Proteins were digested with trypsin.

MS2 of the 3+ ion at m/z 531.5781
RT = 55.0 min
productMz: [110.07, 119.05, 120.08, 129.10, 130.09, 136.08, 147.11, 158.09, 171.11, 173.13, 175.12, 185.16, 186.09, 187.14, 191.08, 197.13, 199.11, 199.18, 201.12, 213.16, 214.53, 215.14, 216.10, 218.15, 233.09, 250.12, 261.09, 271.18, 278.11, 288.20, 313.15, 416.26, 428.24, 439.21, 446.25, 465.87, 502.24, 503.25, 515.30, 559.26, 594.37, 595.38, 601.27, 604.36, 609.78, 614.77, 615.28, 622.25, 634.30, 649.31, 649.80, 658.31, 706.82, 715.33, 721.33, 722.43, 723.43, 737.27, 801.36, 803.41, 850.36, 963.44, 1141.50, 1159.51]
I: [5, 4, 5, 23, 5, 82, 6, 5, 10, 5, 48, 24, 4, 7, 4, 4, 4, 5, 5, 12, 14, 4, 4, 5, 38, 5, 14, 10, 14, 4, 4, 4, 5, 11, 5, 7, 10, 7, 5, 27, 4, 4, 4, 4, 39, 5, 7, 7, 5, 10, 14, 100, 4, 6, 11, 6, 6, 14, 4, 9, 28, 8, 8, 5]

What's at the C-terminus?
Arginine, symbol R.

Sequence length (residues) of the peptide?
The peptide is 13 residues long.

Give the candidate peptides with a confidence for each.
YNPTNANWADRDR (confident)

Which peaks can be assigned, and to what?
658.31 → y11++
136.08 → imm. Y
175.12 → y1+
609.78 → y10++
559.26 → y9++
261.09 → b2-NH3+
278.11 → b2+
649.80 → y11-NH3++
439.21 → y11+++
502.24 → y8++
649.31 → y11-H2O++
171.11 → internal-PT-CO
615.28 → y5-NH3+
715.33 → y12++
250.12 → a2+
428.24 → y3-H2O+
158.09 → y1-NH3+
446.25 → y3+
601.27 → y10-NH3++
199.11 → internal-PT
801.36 → y6-NH3+
216.10 → internal-TN
706.82 → y12-NH3++
186.09 → internal-NA
313.15 → internal-NPT